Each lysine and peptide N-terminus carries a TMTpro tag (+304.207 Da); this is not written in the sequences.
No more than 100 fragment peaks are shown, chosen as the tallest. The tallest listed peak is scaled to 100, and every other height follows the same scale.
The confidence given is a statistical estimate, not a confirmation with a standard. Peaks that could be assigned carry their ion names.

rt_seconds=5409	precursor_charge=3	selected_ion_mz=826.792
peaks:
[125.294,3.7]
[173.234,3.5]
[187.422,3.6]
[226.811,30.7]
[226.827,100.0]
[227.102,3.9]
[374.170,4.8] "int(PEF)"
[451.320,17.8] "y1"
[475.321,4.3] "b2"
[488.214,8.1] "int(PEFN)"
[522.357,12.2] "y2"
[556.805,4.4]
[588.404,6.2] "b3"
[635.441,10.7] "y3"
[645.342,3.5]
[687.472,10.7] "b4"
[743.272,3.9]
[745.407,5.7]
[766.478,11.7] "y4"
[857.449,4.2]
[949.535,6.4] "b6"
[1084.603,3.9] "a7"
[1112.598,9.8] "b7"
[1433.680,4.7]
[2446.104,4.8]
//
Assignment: VAIVM(ox)DYPEFNLMLAK [very strong]
Elemental formula: C102[13C]14H186N20[15N]4O30S2
Theoretical neutral mass: 2477.3559 Da
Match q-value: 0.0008
Taxon: Bdellovibrio bacteriovorus
Precursor neutral mass: 2477.354 Da
Residues whose order the peaks leave open: V1-A2, M5-D6, P8-L12

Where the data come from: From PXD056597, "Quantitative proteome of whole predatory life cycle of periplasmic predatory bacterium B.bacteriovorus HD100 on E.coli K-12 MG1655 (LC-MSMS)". Species of origin: Bdellovibrio bacteriovorus HD100. Experimental condition: strain: HD100 and K-12 MG1655; material: cell pellet; genotype: wild type; medium: Ca/HEPES buffer. The sample was digested using trypsin. Instrument of acquisition: Orbitrap Fusion Lumos.